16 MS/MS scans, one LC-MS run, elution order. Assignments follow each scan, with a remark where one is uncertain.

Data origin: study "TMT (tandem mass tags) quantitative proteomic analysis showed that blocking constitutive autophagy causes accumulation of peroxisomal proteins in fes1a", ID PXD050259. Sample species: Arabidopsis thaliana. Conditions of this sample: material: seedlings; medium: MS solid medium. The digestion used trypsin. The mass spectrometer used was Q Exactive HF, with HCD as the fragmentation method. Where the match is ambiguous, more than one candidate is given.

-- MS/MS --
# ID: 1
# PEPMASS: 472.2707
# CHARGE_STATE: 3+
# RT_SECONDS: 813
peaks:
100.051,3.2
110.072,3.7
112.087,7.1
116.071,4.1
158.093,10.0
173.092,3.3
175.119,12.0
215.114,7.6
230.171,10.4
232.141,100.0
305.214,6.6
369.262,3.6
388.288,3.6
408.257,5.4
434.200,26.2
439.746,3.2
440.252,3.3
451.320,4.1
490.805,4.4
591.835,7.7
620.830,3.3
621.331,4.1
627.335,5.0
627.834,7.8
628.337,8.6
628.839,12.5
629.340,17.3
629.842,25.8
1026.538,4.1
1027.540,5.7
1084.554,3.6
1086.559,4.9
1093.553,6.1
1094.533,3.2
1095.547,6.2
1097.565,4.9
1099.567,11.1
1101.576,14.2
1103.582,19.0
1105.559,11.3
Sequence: (+304.21)-K(+304.21)QDSDGR picked at isotope +1
How sure: probable, 95%
Lower-ranked matches: none
Identified fragments:
- 232.141: y2
- 434.200: y4
- 175.119: y1
- 158.093: y1-NH3
- 591.835: b5^2+
- 215.114: y2-NH3
- 112.087: immonium R-NH3
- 305.214: tag ion
- 490.805: b3^2+
- 369.262: b1^2+

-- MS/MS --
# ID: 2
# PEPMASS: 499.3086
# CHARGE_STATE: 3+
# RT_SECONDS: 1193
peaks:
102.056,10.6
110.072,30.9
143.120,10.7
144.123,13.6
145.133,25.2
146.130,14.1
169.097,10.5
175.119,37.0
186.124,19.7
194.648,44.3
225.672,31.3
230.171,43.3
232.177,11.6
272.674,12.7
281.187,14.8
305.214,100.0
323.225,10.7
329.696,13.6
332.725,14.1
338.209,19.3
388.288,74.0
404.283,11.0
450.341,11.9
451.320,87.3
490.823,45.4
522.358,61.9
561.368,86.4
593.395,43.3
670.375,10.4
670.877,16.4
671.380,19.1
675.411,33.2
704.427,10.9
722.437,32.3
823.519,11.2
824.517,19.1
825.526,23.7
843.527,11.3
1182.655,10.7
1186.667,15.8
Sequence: K(+304.21)QNVEAAK(+304.21)
How sure: probable, 90%
Lower-ranked matches: none
Identified fragments:
- 305.214: tag ion
- 451.320: y1
- 561.368: b2
- 522.358: y2
- 593.395: y3
- 675.411: b3
- 722.437: y4
- 338.209: b3^2+
- 281.187: b2^2+
- 329.696: b3-NH3^2+
- 272.674: b2-NH3^2+
- 704.427: y4-H2O
- 102.056: immonium E

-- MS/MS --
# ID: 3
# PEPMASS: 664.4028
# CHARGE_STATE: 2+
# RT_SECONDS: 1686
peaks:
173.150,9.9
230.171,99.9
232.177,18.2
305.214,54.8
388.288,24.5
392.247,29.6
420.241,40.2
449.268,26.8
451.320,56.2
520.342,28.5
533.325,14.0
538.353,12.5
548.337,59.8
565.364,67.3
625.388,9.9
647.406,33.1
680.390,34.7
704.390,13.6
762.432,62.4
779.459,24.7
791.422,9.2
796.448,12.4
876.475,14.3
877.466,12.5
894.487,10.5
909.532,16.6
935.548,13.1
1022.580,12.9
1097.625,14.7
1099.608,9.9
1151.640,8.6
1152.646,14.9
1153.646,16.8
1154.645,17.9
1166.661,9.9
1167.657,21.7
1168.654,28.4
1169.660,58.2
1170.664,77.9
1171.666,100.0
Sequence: (+304.21)-SGVVDNK(+304.21) picked at isotope +1
How sure: confident, 99%
Lower-ranked matches: none
Identified fragments:
- 565.364: y2
- 762.432: b5
- 548.337: b3
- 451.320: y1
- 305.214: tag ion
- 680.390: y3
- 647.406: b4
- 392.247: b1
- 520.342: a3
- 449.268: b2
- 779.459: y4
- 876.475: b6
- 935.548: y6

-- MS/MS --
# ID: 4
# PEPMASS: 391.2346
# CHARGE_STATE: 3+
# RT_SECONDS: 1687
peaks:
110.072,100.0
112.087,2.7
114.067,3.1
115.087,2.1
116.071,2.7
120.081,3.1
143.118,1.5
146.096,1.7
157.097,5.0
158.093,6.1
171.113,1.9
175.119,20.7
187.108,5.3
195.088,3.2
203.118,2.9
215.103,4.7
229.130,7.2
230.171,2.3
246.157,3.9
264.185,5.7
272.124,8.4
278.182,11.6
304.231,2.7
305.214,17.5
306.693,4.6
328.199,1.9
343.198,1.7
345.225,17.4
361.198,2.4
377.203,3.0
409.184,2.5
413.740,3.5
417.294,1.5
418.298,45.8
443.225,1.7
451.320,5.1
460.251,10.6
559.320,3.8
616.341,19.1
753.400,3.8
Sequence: (+304.21)-LHGVDVAR picked at isotope +1
How sure: confident, 99%
Lower-ranked matches: none
Identified fragments:
- 110.072: immonium H
- 418.298: b1
- 175.119: y1
- 616.341: y6
- 305.214: tag ion
- 345.225: y3
- 278.182: b2^2+
- 460.251: y4
- 272.124: int. GVD
- 229.130: y2-NH3
- 158.093: y1-NH3
- 187.108: int. VD-CO
- 157.097: int. GV
- 215.103: int. VD
- 306.693: b3^2+
- 246.157: y2
- 559.320: y5
- 753.400: y7
- 413.740: b5^2+
- 195.088: int. HG
- 377.203: y7^2+
- 112.087: immonium R-NH3
- 409.184: int. HGVD
- 328.199: y3-NH3
- 171.113: int. VA
- 443.225: y4-NH3
- 143.118: int. VA-CO

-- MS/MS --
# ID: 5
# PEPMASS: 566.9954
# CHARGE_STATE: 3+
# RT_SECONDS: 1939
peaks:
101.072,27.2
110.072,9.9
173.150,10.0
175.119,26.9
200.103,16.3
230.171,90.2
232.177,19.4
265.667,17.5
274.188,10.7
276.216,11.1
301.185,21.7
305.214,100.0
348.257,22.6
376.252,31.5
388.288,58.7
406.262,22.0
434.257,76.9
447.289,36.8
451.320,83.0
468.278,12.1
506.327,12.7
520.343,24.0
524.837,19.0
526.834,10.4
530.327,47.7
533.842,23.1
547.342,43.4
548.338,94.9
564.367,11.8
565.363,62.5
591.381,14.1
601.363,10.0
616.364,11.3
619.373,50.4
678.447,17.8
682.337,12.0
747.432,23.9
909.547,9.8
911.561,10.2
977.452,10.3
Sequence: (+304.21)-AATAQAN(+0.98)SLNK(+304.21) picked at isotope +1
How sure: probable, 85%
Lower-ranked matches: none
Identified fragments:
- 305.214: tag ion
- 548.338: b3
- 451.320: y1
- 565.363: y2
- 619.373: b4
- 530.327: b3-H2O
- 447.289: b2
- 376.252: b1
- 101.072: immonium Q
- 520.343: a3
- 747.432: b5
- 348.257: a1
- 678.447: y3
- 200.103: int. AQ
- 591.381: a4
- 601.363: b4-H2O

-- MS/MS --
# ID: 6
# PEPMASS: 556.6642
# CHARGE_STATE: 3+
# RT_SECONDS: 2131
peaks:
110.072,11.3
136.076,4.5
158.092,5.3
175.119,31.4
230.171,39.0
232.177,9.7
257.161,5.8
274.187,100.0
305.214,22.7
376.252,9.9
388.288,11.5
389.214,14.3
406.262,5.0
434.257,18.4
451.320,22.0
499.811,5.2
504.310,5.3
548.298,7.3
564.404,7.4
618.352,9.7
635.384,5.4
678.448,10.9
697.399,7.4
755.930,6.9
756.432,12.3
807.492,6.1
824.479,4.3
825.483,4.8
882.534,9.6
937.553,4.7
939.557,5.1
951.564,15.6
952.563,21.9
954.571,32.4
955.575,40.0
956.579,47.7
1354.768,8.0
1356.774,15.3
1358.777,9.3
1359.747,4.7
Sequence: (+304.21)-AQNIK(+304.21)DDVR picked at isotope +1
How sure: confident, 99%
Lower-ranked matches: none
Identified fragments:
- 274.187: y2
- 175.119: y1
- 305.214: tag ion
- 389.214: y3
- 376.252: b1
- 618.352: b3
- 697.399: b7^2+
- 257.161: y2-NH3
- 504.310: b2
- 158.092: y1-NH3

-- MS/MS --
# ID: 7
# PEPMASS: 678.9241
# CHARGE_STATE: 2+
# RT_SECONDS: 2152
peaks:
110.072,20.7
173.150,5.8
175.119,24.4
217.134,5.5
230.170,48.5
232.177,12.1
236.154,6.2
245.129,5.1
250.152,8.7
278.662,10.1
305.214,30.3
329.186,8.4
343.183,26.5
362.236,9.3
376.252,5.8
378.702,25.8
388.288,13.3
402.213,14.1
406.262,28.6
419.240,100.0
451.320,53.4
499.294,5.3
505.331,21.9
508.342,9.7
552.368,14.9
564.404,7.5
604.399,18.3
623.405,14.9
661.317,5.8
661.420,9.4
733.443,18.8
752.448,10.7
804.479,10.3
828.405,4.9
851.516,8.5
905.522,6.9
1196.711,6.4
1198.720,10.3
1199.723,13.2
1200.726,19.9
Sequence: (+304.21)-TVVEATK(+304.21) picked at isotope +1
How sure: confident, 99%
Lower-ranked matches: none
Identified fragments:
- 451.320: y1
- 305.214: tag ion
- 406.262: b1
- 505.331: b2
- 733.443: b4
- 604.399: b3
- 552.368: y2
- 623.405: y3
- 752.448: y4
- 804.479: b5
- 851.516: y5
- 905.522: b6

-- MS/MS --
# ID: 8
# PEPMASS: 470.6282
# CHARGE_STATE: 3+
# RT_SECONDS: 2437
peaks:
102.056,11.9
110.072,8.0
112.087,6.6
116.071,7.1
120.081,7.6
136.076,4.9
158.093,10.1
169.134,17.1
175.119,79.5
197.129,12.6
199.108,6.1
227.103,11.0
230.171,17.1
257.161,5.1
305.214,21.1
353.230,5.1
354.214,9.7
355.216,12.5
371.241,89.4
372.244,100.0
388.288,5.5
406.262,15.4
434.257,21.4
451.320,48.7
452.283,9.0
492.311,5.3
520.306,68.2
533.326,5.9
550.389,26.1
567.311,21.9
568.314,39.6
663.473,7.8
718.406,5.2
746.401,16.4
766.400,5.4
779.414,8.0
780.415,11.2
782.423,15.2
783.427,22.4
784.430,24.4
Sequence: (+304.21)-TNPEIVK(+304.21) picked at isotope +1
How sure: confident, 98%
Lower-ranked matches: none
Identified fragments:
- 520.306: b2
- 451.320: y1
- 550.389: y2
- 305.214: tag ion
- 746.401: b4
- 406.262: b1
- 102.056: immonium E
- 663.473: y3
- 492.311: a2
- 718.406: a4

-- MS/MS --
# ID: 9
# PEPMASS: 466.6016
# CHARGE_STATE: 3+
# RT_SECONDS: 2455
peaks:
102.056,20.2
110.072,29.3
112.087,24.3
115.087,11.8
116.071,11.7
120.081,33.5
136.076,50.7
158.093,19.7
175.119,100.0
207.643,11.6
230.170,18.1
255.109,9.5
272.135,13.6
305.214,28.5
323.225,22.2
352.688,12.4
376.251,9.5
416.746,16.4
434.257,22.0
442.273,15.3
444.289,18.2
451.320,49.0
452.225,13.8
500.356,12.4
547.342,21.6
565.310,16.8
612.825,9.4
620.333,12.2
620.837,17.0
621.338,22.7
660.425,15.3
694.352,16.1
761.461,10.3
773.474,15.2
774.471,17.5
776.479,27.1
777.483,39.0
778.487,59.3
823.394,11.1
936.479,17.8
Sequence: (+304.21)-RLEELYNR picked at isotope +1
How sure: confident, 99%
Lower-ranked matches: none
Identified fragments:
- 175.119: y1
- 136.076: immonium Y
- 305.214: tag ion
- 112.087: immonium R-NH3
- 102.056: immonium E
- 158.093: y1-NH3
- 936.479: y7
- 565.310: y4
- 416.746: b4^2+
- 694.352: y5
- 452.225: y3
- 272.135: y2-NH3
- 823.394: y6

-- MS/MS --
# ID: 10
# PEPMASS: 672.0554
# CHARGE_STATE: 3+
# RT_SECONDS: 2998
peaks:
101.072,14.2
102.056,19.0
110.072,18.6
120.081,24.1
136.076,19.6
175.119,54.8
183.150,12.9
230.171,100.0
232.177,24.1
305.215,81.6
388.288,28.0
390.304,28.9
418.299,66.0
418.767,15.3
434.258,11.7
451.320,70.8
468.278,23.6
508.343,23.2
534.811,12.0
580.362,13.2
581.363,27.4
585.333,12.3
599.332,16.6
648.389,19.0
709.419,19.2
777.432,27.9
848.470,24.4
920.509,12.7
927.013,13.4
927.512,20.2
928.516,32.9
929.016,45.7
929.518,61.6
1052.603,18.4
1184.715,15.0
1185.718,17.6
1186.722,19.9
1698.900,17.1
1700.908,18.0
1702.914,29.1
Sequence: (+304.21)-LTEEALSETQK(+304.21)R picked at isotope +1
How sure: confident, 99%
Lower-ranked matches: none
Identified fragments:
- 305.215: tag ion
- 418.299: b1
- 175.119: y1
- 390.304: a1
- 777.432: b4
- 848.470: b5
- 648.389: b3
- 102.056: immonium E
- 1052.603: y6
- 418.767: y4^2+
- 101.072: immonium Q

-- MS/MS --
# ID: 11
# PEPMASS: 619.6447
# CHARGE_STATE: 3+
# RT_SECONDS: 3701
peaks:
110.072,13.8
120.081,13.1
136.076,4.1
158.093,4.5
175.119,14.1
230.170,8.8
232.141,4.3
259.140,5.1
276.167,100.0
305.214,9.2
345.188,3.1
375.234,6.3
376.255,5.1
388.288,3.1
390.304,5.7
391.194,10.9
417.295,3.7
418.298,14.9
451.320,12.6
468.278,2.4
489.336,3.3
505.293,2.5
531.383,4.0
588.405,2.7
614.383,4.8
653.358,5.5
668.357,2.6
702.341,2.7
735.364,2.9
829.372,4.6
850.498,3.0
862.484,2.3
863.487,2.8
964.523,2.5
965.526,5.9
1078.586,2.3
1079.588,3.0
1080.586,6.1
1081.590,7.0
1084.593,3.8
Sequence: (+304.21)-YMDDFEHYK(+304.21) picked at isotope +1
How sure: likely, 75%
Lower-ranked matches: none
Identified fragments:
- 110.072: immonium H
- 120.081: immonium F
- 451.320: y1
- 305.214: tag ion
- 614.383: y2
- 829.372: b4
- 136.076: immonium Y
- 863.487: y4-H2O isotope
- 468.278: b1
- 862.484: y4-H2O

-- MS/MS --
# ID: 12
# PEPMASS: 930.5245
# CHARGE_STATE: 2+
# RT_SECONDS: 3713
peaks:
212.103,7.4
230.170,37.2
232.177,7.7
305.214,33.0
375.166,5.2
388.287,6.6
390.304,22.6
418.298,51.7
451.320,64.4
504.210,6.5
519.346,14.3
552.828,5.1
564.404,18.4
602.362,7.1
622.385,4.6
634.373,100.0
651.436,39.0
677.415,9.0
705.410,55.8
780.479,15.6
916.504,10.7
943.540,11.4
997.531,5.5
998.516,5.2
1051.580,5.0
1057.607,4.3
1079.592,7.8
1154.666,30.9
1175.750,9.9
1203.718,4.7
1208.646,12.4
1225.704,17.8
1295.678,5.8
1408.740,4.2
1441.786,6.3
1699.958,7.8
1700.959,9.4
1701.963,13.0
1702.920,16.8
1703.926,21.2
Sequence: (+304.21)-LTDAPNYESLK(+304.21) picked at isotope +1
How sure: confident, 99%
Lower-ranked matches: none
Identified fragments:
- 634.373: b3
- 451.320: y1
- 705.410: b4
- 418.298: b1
- 651.436: y3
- 305.214: tag ion
- 390.304: a1
- 564.404: y2
- 780.479: y4
- 519.346: b2
- 1208.646: y8-NH3
- 943.540: y5
- 916.504: b6
- 677.415: a4
- 212.103: int. PN
- 504.210: int. PNYE
- 375.166: int. PNY

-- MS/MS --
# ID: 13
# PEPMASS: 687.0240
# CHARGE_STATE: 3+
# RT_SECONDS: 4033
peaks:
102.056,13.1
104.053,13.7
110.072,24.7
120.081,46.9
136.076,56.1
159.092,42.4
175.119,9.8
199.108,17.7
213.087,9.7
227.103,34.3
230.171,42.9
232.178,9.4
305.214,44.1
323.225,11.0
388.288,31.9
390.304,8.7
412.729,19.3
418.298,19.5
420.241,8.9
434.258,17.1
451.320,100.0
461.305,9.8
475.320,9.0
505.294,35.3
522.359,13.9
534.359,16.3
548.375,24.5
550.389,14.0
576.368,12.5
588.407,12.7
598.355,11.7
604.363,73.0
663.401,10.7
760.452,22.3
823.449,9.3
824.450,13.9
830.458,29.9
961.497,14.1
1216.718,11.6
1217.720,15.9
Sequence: (+304.21)-EAVPEMWSPEM(+15.99)K(+304.21) picked at isotope +1
How sure: confident, 99%
Lower-ranked matches: none
Identified fragments:
- 451.320: y1
- 604.363: b3
- 305.214: tag ion
- 159.092: immonium W
- 505.294: b2
- 227.103: int. PE
- 830.458: b5
- 760.452: y4-CH4SO
- 412.729: y4^2+
- 199.108: int. PE-CO
- 434.258: b1
- 534.359: y2-CH4SO
- 961.497: b6
- 824.450: y4
- 104.053: immonium M
- 102.056: immonium E
- 576.368: a3
- 598.355: y2
- 663.401: y3-CH4SO

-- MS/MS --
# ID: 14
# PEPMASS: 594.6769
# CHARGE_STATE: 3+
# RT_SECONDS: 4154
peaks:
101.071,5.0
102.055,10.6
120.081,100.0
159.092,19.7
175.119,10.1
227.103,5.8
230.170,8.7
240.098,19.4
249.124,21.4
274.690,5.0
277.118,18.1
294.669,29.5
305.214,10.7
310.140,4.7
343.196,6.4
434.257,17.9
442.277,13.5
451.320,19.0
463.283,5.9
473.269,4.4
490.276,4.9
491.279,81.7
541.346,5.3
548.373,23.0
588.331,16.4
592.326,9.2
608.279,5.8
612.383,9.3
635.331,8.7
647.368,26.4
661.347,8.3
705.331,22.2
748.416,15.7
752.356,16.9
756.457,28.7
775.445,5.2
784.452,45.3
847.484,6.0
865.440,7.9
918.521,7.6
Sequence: (+304.21)-QDSLVAWEPK(+304.21) picked at isotope +1
How sure: confident, 99%
Lower-ranked matches: none
Identified fragments:
- 548.373: y2
- 159.092: immonium W
- 451.320: y1
- 748.416: b4
- 305.214: tag ion
- 102.055: immonium E
- 635.331: b3
- 918.521: b6
- 847.484: b5
- 101.071: immonium Q
- 274.690: y2^2+

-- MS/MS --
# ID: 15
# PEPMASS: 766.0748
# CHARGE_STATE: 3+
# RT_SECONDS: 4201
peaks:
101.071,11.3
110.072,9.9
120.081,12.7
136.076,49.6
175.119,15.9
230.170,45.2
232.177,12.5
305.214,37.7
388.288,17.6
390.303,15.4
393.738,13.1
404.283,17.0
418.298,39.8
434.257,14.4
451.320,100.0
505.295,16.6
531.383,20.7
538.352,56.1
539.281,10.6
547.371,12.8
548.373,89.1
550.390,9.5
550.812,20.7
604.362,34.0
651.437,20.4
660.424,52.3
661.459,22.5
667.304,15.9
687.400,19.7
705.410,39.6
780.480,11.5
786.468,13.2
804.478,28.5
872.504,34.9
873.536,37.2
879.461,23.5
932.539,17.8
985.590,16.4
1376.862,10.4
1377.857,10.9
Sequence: (+304.21)-EAVTVQQC(+57.02)YMELSK(+304.21) picked at isotope +2
How sure: confident, 99%
Lower-ranked matches: none
Identified fragments:
- 451.320: y1
- 538.352: y2
- 136.076: immonium Y
- 705.410: b4
- 305.214: tag ion
- 604.362: b3
- 804.478: b5
- 651.437: y3
- 687.400: b4-H2O
- 932.539: b6
- 505.295: b2
- 434.257: b1
- 786.468: b5-H2O
- 780.480: y4
- 101.071: immonium Q

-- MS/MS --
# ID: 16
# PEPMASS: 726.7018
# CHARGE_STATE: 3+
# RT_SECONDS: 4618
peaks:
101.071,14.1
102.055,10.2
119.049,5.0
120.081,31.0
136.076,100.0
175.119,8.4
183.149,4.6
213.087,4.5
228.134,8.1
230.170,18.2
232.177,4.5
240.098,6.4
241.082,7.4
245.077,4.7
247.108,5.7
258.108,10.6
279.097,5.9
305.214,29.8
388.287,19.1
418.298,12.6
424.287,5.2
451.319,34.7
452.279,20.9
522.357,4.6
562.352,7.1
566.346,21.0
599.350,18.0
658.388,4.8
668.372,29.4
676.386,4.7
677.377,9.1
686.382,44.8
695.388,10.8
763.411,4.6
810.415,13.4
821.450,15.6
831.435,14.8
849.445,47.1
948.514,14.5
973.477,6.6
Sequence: (+304.21)-FFSYVQEYDEK(+304.21)D
How sure: confident, 99%
Lower-ranked matches: none
Identified fragments:
- 136.076: immonium Y
- 849.445: b4
- 686.382: b3
- 120.081: immonium F
- 305.214: tag ion
- 668.372: b3-H2O
- 566.346: y2
- 452.279: b1
- 599.350: b2
- 821.450: a4
- 831.435: b4-H2O
- 948.514: b5
- 101.071: immonium Q
- 810.415: y4
- 695.388: y3
- 258.108: int. QE
- 102.055: immonium E
- 677.377: y3-H2O
- 228.134: int. VQ
- 562.352: int. EK(+304.21)
- 973.477: y5
- 240.098: int. QE-H2O
- 279.097: int. YD
- 424.287: a1
- 658.388: a3
- 245.077: int. DE